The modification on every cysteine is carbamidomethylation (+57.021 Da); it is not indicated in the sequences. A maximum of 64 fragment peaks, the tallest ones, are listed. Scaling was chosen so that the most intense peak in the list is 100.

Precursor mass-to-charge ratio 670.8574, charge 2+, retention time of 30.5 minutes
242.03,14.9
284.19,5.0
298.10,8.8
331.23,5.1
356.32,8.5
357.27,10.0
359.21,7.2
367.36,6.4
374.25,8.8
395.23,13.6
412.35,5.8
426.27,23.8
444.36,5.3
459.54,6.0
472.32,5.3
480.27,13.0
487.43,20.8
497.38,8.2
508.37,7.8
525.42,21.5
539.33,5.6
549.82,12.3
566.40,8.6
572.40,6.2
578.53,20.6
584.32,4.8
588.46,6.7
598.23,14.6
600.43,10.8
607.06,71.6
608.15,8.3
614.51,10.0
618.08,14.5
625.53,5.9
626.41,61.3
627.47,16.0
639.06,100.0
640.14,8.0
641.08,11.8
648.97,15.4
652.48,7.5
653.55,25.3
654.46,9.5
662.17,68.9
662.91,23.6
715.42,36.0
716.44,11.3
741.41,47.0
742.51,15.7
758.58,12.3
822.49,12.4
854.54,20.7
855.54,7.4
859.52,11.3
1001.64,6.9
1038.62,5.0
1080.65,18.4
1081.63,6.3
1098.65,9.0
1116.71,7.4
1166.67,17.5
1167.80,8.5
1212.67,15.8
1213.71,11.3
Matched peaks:
mz,ion
426.27,y3+
487.43,b5+
539.33,y4+
549.82,y9++
572.40,a6+
578.53,y10++
600.43,b6+
607.06,y11++
626.41,y5+
627.47,y5+ M+1
662.17,precursor-H2O++
715.42,b7+
716.44,b7+ M+1
741.41,y6+
742.51,y6+ M+1
854.54,y7+
855.54,y7+ M+1
1080.65,y9-H2O+
1098.65,y9+
1166.67,b11+
1167.80,b11+ M+1
1212.67,y11+
1213.71,y11+ M+1
Candidate sequences:
1. KGGPFIDSLNHR (0.99)
PTMs: none
Molecular formula: C59H93N19O17
Calculated mass: 1339.6997 Da
Precursor mass error: +0.4 ppm
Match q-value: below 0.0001
Residues the ladder does not order: P4-F5, N10-H11

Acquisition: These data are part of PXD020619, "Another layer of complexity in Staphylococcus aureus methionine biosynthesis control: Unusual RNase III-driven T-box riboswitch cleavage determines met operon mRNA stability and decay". Species of origin: Staphylococcus aureus subsp. aureus str. Newman. The sample: strain: Newman; material: cells; medium: chemically defined medium without methionine; treatment: methionine addition after methionine deprivation; dose: 10 mM methionine; time: 240 min after methionine addition; method: Orbitrap Elite, label-free. Digestion was done with trypsin. Which fragmentation method? CID. Expect fragment mass errors of up to 0.5 m/z.